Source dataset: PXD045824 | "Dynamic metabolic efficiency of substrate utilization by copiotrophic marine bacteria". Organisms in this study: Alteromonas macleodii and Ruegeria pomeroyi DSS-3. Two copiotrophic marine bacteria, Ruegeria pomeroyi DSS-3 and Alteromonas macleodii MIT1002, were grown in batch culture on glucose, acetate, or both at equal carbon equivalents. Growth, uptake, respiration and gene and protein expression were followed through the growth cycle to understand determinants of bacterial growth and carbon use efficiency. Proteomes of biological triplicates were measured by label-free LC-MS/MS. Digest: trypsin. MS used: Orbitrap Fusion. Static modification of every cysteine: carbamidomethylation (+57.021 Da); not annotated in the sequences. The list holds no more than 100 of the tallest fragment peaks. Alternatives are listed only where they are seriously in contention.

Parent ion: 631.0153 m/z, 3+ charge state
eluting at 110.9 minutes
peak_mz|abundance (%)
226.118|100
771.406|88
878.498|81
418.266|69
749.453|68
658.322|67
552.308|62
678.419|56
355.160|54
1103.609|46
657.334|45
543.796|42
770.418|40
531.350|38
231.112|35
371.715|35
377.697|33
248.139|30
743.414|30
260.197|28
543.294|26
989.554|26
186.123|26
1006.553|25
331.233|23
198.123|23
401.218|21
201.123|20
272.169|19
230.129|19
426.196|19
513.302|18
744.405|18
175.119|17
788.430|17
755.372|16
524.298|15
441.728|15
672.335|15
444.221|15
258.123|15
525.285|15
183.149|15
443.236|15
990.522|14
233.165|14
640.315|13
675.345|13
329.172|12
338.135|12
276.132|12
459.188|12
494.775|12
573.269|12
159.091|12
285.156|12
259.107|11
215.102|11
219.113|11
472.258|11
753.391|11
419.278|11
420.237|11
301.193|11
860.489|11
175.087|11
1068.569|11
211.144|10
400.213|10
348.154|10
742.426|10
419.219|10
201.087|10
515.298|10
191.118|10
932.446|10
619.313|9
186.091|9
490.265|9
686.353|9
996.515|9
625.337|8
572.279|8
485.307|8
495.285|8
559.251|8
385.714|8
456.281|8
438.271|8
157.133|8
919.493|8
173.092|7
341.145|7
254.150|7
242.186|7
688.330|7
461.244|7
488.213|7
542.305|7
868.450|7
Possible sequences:
1. QFGKVDIPQEAFISALK | 99%
Calculated monoisotopic mass: 1890.0251 Da
Precursor mass error: -0.5 ppm
Matched intensity: 67%
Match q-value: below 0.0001
Protein match: Elongation factor 4 (lepA, Q5LUS0)
Location: 580-596
Species: Ruegeria pomeroyi
Precursor neutral mass: 1890.024 Da
Order not shown by the fragments: Q1-F2, G3-D6, L16-K17
Ions assigned:
- 226.118: int(PQ)
- 771.406: b7-NH3
- 878.498: y8
- 418.266: y4
- 749.453: y7
- 658.322: b6-NH3
- 552.308: y10++
- 678.419: y6
- 355.160: int(PQE)
- 1103.609: y10
- 657.334: b6-H2O
- 543.796: y10-NH3++
- 770.418: b7-H2O
- 531.350: y5
- 248.139: a2
- 260.197: y2
- 543.294: b5-NH3
- 186.123: int(GK)
- 1006.553: y9
- 331.233: y3
- 198.123: int(PQ-CO)
- 201.123: y4-NH3++
- 426.196: int(PQEA)
- 788.430: b7
- 672.335: b12-NH3++
- 444.221: b4-NH3
- 258.123: b2-H2O
- 183.149: int(IP-CO)
- 443.236: b4-H2O
- 675.345: b6
- 329.172: b6-H2O++
- 276.132: b2
- 494.775: y9-H2O++
- 573.269: int(PQEAF)
- 259.107: b2-NH3
- 215.102: int(VD)
- 219.113: int(AF)
- 860.489: y8-H2O
- 211.144: int(IP)
- 348.154: int(EAF)
- 201.087: int(EA)
- 191.118: int(AF-CO)
- 686.353: int(PQEAFI)
- 996.515: b9-NH3
- 625.337: precursor-NH3+++
- 385.714: b7-H2O++
- 456.281: int(KVDI)
- 173.092: int(EA-CO)
- 242.186: y2-H2O
- 542.305: b5-H2O
- 868.450: b8-NH3